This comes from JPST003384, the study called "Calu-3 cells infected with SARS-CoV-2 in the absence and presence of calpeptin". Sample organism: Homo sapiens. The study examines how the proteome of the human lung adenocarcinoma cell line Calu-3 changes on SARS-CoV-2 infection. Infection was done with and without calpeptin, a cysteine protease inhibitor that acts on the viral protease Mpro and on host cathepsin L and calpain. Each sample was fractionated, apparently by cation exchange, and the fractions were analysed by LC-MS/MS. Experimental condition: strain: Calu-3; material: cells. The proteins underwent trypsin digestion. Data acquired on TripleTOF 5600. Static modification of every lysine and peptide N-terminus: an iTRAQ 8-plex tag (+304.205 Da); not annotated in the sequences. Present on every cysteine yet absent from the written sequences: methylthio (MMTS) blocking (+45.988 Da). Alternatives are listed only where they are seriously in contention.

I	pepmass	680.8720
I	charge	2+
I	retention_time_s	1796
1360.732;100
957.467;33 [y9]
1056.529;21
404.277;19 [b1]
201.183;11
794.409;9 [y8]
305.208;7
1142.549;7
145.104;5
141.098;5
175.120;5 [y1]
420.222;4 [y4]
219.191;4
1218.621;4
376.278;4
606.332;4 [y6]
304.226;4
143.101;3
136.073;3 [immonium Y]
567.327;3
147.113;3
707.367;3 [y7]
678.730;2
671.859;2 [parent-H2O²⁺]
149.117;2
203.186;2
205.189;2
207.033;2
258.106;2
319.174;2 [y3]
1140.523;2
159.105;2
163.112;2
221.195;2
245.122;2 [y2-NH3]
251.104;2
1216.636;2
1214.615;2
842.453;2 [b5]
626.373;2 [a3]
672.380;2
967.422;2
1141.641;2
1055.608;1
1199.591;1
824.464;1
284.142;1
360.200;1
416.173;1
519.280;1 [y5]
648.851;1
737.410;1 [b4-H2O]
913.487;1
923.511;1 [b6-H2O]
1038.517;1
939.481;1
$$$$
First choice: VYSTSVTGSR
P(correct): 99%
Chemical formula: C51[13C]7H97N16[15N]O20
Share of listed intensity explained: 29%
Cleavages seen: 8 of 9
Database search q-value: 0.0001
Source protein: SH3 domain-binding glutamic acid-rich-like protein 3 (SH3BGRL3, Q9H299)
Residues: 6-15
Species: Homo sapiens
Precursor neutral mass: 1359.729 Da
Order taken from the database: G8-S9